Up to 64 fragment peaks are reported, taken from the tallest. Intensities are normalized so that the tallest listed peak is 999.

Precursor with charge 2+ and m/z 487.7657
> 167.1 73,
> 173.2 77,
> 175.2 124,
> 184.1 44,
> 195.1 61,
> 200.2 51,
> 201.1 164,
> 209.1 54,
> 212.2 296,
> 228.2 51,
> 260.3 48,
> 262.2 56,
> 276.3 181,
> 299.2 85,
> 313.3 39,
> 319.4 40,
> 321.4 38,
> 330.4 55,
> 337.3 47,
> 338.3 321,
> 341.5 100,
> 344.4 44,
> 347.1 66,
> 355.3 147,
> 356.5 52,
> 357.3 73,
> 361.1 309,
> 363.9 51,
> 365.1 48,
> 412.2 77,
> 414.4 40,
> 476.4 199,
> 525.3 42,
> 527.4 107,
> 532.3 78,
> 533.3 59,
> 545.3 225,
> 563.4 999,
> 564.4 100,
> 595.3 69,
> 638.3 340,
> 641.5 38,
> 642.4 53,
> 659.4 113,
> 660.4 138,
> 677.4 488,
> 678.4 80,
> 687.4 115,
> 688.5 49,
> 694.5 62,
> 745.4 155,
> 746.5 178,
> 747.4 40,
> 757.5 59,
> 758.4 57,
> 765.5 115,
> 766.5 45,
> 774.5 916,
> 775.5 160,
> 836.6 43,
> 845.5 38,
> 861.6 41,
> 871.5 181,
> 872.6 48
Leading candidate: LSPNSTVTR (prob. 99%)
Modified residues: none | Calculated mass: 973.5193 Da | Precursor mass error: -2.5 ppm | Share of listed intensity explained: 51% | Backbone bonds with an ion: 7 of 8 | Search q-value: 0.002 | From protein: Protein containing CheY-like receiver (Bd2469, Q6MKD1) | Measured neutral mass: 973.517 Da | Residues whose order the peaks leave open: T6-V7
Peak labels: {"y5": 563.4, "y7": 774.5, "y6": 677.4, "y5-H2O": 545.3, "y4": 476.4, "y2": 276.3, "b2": 201.1, "y7 isotope": 775.5, "y6-NH3": 660.4, "y1": 175.2, "y6-H2O": 659.4, "y5 isotope": 564.4, "y6 isotope": 678.4, "b4": 412.2, "a2": 173.2, "y3-H2O": 357.3, "y7-NH3": 757.5, "y8": 861.6}

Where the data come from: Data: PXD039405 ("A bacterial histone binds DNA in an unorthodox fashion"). The sample: organism: Bdellovibrio bacteriovorus; material: cells; extract: sucrose gradient top fraction (soluble cytosolic proteins); method: LTQ Orbitrap Velos, CID, 120 min stepped gradient. Digest: trypsin. How were the ions fragmented? By CID. Low-resolution MS/MS; allow 0.5 m/z on fragment masses.